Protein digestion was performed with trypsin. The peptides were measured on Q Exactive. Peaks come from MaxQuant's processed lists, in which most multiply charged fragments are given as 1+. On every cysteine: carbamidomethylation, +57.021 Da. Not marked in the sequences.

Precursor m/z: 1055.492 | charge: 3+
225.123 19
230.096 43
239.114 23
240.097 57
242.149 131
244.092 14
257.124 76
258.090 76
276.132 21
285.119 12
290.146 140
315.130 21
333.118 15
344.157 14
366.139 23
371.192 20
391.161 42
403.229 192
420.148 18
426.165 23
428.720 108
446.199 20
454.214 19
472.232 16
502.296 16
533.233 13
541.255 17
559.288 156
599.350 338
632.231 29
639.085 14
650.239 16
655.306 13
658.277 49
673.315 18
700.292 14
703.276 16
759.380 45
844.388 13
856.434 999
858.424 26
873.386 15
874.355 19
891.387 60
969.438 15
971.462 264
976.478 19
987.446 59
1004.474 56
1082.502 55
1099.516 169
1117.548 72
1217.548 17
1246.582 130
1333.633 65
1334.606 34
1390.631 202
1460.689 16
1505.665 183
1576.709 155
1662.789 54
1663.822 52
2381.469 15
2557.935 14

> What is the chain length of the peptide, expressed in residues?
27 residues long.

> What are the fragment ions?
290.15: y2+ | 403.23: y3+ | 502.30: y4+ | 599.35: y5+ | 759.38: y6+ | 856.43: y7+ | 428.72: y7++ | 971.46: y8+ | 1099.52: y9+ | 1246.58: y10+ | 1333.63: y11+ | 1390.63: y12+ | 1505.67: y13+ | 1576.71: y14+ | 242.15: b2+ | 371.19: b3+ | 673.32: b6+ | 891.39: b7+ | 1004.47: b8+ | 1117.55: b9+ | 1460.69: b12+ | 1082.50: y9-NH3+ | 225.12: b2-NH3+ | 541.26: b5-H2O+ | 655.31: b6-H2O+ | 874.36: b7-NH3+ | 987.45: b8-NH3+ | 976.48: a8+ | 230.10: internal-PC-CO | 244.09: internal-QD | 257.12: internal-QQ | 258.09: internal-PC | 276.13: internal-FQ | 315.13: internal-QAD | 333.12: internal-NW[+31.9898] | 344.16: internal-SQQ | 391.16: internal-FQD | 420.15: internal-SNW[+31.9898] | 454.21: internal-PCPV | 533.23: internal-SNW[+31.9898]L | 559.29: internal-NW[+31.9898]LL

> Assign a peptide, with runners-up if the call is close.
LQETSNW[+31.9898]LLSQQQADGSFQDPCPVLDR (0.90)

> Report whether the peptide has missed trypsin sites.
Missed cleavages: none.